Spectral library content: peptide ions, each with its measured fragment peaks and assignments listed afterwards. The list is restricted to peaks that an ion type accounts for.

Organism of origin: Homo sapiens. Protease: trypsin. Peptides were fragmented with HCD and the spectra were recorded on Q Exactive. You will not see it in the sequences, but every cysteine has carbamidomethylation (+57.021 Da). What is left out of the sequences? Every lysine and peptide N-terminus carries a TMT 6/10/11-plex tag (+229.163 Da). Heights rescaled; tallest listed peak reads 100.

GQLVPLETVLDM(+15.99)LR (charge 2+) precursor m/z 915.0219
[
> 175.119	19.0 "y(1)+"
> 230.170	23.1 "intact tag"
> 271.176	4.5 "y(2)-NH3+"
> 287.191	15.4 "b(1)+"
> 288.203	7.3 "y(2)+"
> 340.186	10.0 "int. PLE"
> 371.240	49.7 "y(3)-CH4SO+"
> 387.255	17.5 "a(2)+"
> 415.250	60.0 "b(2)+"
> 435.237	8.3 "y(3)+"
> 441.234	6.7 "int. PLET"
> 486.267	4.1 "y(4)-CH4SO+"
> 500.339	34.3 "a(3)+"
> 528.334	91.8 "b(3)+"
> 599.407	25.3 "a(4)+"
> 627.402	96.1 "b(4)+"
> 799.468	10.6 "y(7)-CH4SO+"
> 837.539	6.7 "b(6)+"
> 883.023	100.0 "precursor-CH4SO++"
> 966.583	7.7 "b(7)+"
> 1067.627	7.4 "b(8)+"
> 1138.644	79.7 "y(10)-CH4SO+"
> 1202.645	7.6 "y(10)+"
> 1237.713	16.6 "y(11)-CH4SO+"
> 1350.794	9.4 "y(12)-CH4SO+"
> 1394.808	9.6 "b(11)+"
]
Conf.: 99%

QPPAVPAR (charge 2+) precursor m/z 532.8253
[
> 158.092	14.4 "y(1)-NH3+"
> 175.119	40.2 "y(1)+"
> 230.170	100.0 "intact tag"
> 266.150	10.8 "int. PPA"
> 326.183	23.5 "y(3)-NH3+"
> 330.234	38.7 "a(1)+"
> 343.208	12.6 "y(3)+"
> 358.229	63.8 "b(1)+"
> 365.218	25.2 "int. PPAV"
> 610.367	18.5 "y(6)+"
> 623.371	19.2 "b(4)+"
> 690.393	13.1 "y(7)-NH3+"
> 707.420	76.1 "y(7)+"
> 722.440	10.5 "b(5)+"
]
Conf.: 99%

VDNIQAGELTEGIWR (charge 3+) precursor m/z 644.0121
[
> 159.092	8.0 "imm. W"
> 175.119	13.4 "y(1)+"
> 187.071	8.8 "int. GE"
> 197.129	2.6 "int. LT-H2O"
> 200.103	2.5 "int. QA"
> 215.139	2.9 "int. LT"
> 230.170	9.9 "intact tag"
> 231.098	3.4 "int. TE"
> 258.108	5.1 "int. AGE"
> 288.119	4.8 "int. TEG"
> 301.244	3.5 "a(1)+"
> 329.238	6.1 "b(1)+"
> 344.172	9.6 "y(2)-NH3+"
> 361.199	6.3 "y(2)+"
> 444.266	30.1 "b(2)+"
> 474.283	2.8 "y(3)+"
> 530.313	8.5 "a(3)+"
> 531.304	25.0 "y(4)+"
> 541.283	3.7 "b(3)-NH3+"
> 558.309	100.0 "b(3)+"
> 660.346	13.1 "y(5)+"
> 671.392	29.5 "b(4)+"
> 761.394	23.7 "y(6)+"
> 771.453	4.2 "a(5)+"
> 799.450	16.2 "b(5)+"
> 870.489	5.3 "b(6)+"
> 874.479	16.1 "y(7)+"
> 927.506	6.1 "b(7)+"
> 1003.521	4.6 "y(8)+"
> 1056.549	8.4 "b(8)+"
> 1060.541	14.9 "y(9)+"
> 1131.578	15.9 "y(10)+"
]
Conf.: 99%

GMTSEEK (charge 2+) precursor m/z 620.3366
[
> 230.170	100.0 "intact tag"
> 259.195	7.2 "a(1)+"
> 287.190	14.0 "b(1)+"
> 376.276	33.4 "y(1)+"
> 390.237	9.4 "a(2)+"
> 418.231	15.1 "b(2)+"
> 505.317	17.1 "y(2)+"
> 519.278	7.8 "b(3)+"
> 611.326	8.7 "precursor-H2O++"
> 735.356	7.5 "b(5)+"
> 822.439	8.9 "y(5)+"
> 864.393	7.4 "b(6)+"
]
Conf.: 95%

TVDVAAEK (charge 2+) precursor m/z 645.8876
[
> 230.170	95.0 "intact tag"
> 303.223	13.2 "a(1)+"
> 331.218	29.0 "b(1)+"
> 376.275	55.2 "y(1)+"
> 402.291	7.4 "a(2)+"
> 412.276	3.2 "b(2)-H2O+"
> 430.287	12.1 "b(2)+"
> 505.318	17.6 "y(2)+"
> 545.313	100.0 "b(3)+"
> 576.355	20.4 "y(3)+"
> 636.881	5.6 "precursor-H2O++"
> 715.417	32.1 "b(5)+"
> 746.461	37.5 "y(5)+"
> 786.455	14.7 "b(6)+"
> 861.487	11.8 "y(6)+"
> 915.498	14.3 "b(7)+"
> 960.560	9.7 "y(7)+"
]
Conf.: 99%